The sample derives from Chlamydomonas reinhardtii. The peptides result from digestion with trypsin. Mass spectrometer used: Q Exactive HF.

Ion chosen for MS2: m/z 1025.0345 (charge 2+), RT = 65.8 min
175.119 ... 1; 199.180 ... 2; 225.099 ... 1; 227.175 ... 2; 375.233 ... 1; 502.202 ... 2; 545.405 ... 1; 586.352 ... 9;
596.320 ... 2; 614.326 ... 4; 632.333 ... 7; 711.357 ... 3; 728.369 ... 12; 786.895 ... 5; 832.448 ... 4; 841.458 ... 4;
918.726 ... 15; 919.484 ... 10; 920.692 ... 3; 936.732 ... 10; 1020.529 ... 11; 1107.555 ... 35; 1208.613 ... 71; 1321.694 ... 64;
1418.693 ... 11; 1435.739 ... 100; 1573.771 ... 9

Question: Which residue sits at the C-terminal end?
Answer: R (arginine).

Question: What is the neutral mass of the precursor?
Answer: Mass (neutral) 2048.054 Da, computed as (m/z − 1.00728) × 2.

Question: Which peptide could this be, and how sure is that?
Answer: LIYSHNLTSTSTVGAEVTR
Probability correct: 99%
Next best: nothing close

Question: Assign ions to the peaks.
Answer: 175.119: y1; 375.233: y3; 632.333: y6; 832.448: y8; 919.484: y9; 1020.529: y10; 1107.555: y11; 1208.613: y12; 1321.694: y13; 1435.739: y14; 786.895: y15++; 227.175: b2; 614.326: b5; 728.369: b6; 841.458: b7; 1418.693: y14-NH3; 596.320: b5-H2O; 711.357: b6-NH3; 199.180: a2; 225.099: internal-SH; 502.202: internal-YSHN

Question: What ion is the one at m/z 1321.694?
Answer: The peak at m/z 1321.694 belongs to y13, i.e. the last 13 residues (LTSTSTVGAEVTR), charge 1+.

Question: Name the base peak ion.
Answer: m/z 1435.739 is y14: the last 14 residues (NLTSTSTVGAEVTR), charge 1+.

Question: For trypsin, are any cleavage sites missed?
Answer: Zero missed sites.